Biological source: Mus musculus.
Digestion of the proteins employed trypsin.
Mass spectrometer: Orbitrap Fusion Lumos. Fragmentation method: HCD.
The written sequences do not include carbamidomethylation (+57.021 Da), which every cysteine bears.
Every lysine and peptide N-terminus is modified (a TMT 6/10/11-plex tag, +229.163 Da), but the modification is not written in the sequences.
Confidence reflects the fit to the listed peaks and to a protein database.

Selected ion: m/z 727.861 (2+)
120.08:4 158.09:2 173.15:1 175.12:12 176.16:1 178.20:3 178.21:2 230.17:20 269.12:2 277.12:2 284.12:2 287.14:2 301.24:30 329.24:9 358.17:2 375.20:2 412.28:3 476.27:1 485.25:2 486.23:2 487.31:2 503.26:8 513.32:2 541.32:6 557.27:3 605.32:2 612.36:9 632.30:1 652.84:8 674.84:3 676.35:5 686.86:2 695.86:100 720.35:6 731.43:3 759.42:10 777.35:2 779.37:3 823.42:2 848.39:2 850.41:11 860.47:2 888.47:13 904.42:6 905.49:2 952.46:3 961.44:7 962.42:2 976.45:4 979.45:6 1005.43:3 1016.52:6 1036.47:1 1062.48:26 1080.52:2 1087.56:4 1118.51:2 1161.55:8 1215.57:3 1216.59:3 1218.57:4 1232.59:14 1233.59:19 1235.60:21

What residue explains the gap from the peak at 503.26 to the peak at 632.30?
Peak-to-peak difference 129.04; matches glutamate (E), residue mass 129.04.

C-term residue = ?
Arginine, i.e. R.

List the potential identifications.
1. VM(ox)EAFEQAER (99%)

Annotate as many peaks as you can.
120.08 immonium F; 158.09 y1-NH3+; 175.12 y1+; 230.17 whole tag; 287.14 y2-NH3+; 301.24 a1+; 329.24 b1+; 358.17 y3-NH3+; 375.20 y3+; 412.28 b2-CH4SO+; 476.27 b2+; 485.25 y4-H2O+; 486.23 y4-NH3+; 503.26 y4+; 541.32 b3-CH4SO+; 605.32 b3+; 612.36 b4-CH4SO+; 632.30 y5+; 676.35 b4+; 695.86 parent-CH4SO++; 759.42 b5-CH4SO+; 779.37 y6+; 823.42 b5+; 850.41 y7+; 888.47 b6-CH4SO+; 952.46 b6+; 961.44 y8-H2O+; 962.42 y8-NH3+; 979.45 y8+; 1016.52 b7-CH4SO+; 1062.48 y9-CH4SO+; 1080.52 b7+; 1087.56 b8-CH4SO+

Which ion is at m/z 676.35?
The ion b4+ gives the peak at m/z 676.35; it corresponds to the first 4 residues (VMEA), charge 1+.

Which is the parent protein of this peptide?
2-oxoisovalerate dehydrogenase subunit alpha, mitochondrial (Bckdha, P50136), residues 387 to 396.

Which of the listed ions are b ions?
b1, b2, b3, b4, b5, b6 and b7.

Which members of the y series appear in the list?
y1, y3, y4, y5, y6, y7 and y8.